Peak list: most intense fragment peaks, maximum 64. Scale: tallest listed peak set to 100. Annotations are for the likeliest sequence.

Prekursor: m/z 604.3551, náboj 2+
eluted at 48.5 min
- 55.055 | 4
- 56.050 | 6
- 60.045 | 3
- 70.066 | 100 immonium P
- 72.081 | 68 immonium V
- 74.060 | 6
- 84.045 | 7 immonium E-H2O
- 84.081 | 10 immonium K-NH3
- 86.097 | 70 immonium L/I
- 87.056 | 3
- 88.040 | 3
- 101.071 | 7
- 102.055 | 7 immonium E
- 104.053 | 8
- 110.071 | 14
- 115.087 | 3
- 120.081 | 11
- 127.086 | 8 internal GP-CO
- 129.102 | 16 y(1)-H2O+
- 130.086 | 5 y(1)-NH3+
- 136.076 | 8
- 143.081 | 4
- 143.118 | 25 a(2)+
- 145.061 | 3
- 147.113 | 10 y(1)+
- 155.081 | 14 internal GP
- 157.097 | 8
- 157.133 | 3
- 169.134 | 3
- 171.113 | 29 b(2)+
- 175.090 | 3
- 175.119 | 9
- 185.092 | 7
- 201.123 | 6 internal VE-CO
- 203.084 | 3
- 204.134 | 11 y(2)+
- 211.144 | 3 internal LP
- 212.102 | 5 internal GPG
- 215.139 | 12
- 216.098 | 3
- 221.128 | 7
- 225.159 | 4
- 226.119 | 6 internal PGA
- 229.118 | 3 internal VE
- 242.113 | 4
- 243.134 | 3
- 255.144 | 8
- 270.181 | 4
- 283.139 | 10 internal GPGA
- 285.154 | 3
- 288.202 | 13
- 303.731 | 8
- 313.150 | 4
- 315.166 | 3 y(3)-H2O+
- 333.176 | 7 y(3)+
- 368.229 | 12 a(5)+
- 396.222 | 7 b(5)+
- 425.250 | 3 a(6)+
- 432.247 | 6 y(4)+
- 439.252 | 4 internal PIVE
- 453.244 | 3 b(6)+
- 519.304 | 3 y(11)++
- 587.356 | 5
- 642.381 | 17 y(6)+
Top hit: IGPGAGLPIVEGK 99%
Calculated monoisotopic mass: 1206.6972 Da
Precursor neutral mass: 1206.696 Da
Residues whose order the peaks leave open: I1-G2, P3-A5, P8-I9

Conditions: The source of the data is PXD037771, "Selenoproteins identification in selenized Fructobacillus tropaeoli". Material from Fructobacillus tropaeoli was analysed. The sample was digested using trypsin. MS2 spectra: HCD, acquired on Q Exactive HF.